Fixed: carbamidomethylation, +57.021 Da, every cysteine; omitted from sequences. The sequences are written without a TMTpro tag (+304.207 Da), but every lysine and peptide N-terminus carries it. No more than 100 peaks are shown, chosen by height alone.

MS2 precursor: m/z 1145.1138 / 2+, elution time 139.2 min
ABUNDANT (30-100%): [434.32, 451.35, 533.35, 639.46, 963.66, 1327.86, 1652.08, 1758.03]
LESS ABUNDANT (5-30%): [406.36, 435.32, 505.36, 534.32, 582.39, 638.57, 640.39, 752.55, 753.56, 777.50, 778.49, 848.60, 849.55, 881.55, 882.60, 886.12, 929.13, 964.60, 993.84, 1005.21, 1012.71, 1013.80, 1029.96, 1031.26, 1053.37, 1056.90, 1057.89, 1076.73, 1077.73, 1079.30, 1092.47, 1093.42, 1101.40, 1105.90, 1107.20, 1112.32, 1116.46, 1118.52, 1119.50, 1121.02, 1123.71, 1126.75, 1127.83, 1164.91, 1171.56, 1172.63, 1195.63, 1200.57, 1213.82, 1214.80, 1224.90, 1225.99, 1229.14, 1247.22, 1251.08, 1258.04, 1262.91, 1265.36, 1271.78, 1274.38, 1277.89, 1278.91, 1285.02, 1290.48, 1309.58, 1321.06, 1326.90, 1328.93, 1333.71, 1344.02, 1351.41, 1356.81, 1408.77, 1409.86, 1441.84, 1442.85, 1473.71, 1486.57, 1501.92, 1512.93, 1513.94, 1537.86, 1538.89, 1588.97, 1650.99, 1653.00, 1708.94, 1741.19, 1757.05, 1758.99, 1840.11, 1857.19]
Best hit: EVPFADLSNMEIGMK
Chance of being right: 0.99
Mods: only the fixed ones | Chemical formula: C89[13C]14H167N19[15N]4O30S2 | Theoretical neutral mass: 2288.2042 Da | Bond coverage: 13 of 14 | Protein: Scaffold protein ILK (ILK, Q13418) | Residues: 389-403 | Measured neutral mass: 2288.213 Da | Stretches of unproven order: P3-F4
Peak identities:
ion	m/z
a(1)	406.36
b(1)	434.32
b(1) iso1	435.32
y(1)	451.35
a(2)	505.36
b(2)	533.35
b(2) iso1	534.32
y(2)	582.39
y(3)	639.46
y(3) iso1	640.39
y(4)	752.55
y(4) iso1	753.56
b(4)	777.50
b(5)	848.60
b(5) iso1	849.55
y(5)	881.55
b(6)	963.66
b(6) iso1	964.60
y(6)	1012.71
y(6) iso1	1013.80
b(7)	1076.73
y(7)	1126.75
y(8)-H2O	1195.63
y(8)	1213.82
b(9)	1277.89
b(9) iso1	1278.91
y(9)	1326.90
b(10)	1408.77
b(10) iso1	1409.86
y(10)	1441.84
y(11)	1512.93
b(11)	1537.86
b(12)	1650.99
y(13)	1757.05

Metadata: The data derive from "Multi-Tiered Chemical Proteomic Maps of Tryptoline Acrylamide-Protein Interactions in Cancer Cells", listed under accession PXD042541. The origin of the sample is Homo sapiens. Sample details: strain: Ramos; material: cells. Enzymatic digestion was performed using trypsin. Fragmentation: CID. Fragments were measured at unit resolution, so match them within 0.5 m/z.